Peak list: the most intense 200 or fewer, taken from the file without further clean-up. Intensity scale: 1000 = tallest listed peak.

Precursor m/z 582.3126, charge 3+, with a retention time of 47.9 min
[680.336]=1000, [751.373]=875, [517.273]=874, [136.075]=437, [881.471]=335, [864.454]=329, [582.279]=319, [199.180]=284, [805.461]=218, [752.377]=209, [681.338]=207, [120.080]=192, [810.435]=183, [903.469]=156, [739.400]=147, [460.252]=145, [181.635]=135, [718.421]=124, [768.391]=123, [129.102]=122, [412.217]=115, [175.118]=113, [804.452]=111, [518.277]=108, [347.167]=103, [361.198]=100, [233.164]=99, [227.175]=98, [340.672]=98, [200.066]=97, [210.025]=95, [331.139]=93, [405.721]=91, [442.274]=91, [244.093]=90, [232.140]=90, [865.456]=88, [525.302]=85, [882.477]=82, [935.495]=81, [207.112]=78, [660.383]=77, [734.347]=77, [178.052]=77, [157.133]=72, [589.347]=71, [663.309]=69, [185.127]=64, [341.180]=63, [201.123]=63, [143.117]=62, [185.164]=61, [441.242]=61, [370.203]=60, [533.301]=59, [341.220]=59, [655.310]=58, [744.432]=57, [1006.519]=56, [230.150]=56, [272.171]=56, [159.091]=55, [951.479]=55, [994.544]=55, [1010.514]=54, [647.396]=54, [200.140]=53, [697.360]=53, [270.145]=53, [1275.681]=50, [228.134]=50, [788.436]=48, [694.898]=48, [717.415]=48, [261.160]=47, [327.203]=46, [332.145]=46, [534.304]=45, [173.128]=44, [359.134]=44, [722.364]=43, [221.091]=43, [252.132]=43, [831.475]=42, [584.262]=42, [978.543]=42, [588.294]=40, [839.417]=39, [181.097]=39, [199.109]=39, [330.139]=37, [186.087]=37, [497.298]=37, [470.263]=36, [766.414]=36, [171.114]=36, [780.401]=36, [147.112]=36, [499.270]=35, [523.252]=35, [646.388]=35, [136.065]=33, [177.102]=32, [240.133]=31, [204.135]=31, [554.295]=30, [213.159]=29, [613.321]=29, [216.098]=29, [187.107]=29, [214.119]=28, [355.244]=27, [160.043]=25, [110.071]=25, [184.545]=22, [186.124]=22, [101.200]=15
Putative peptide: IINEPTAAAIAYGLD(cam)R
Certainty: favoured
Neutral mass: 1743.916 Da
Fragment matches:
175.118: y1
347.167: y2
460.252: y3
517.273: y4
680.336: y5
340.672: y5^2
751.373: y6
864.454: y7
935.495: y8
1006.519: y9
1275.681: y12
227.175: b2
341.220: b3
470.263: b4
739.400: b7
810.435: b8
881.471: b9
994.544: b10
330.139: y2-17
499.270: y4-18
663.309: y5-17
734.347: y6-17
722.364: b7-17
199.180: a2
143.117: int GL-28
157.133: int AI-28
171.114: int GL
181.097: int PT-18
185.127: int AI
199.109: int PT
200.140: int IN-28
214.119: int AAA
216.098: int NE-28
221.091: int YG
228.134: int IN
244.093: int NE
252.132: int PTA-18
270.145: int PTA
327.203: int AAAI
341.180: int PTAA
412.217: int PTAAA
525.302: int PTAAAI
136.075: immonium Y
518.277: y4+i
681.338: y5+i
752.377: y6+i
865.456: y7+i
882.477: b9+i

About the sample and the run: Sample origin: Mus musculus. Protease for the digest: trypsin. Run on Orbitrap Eclipse, fragmented with HCD.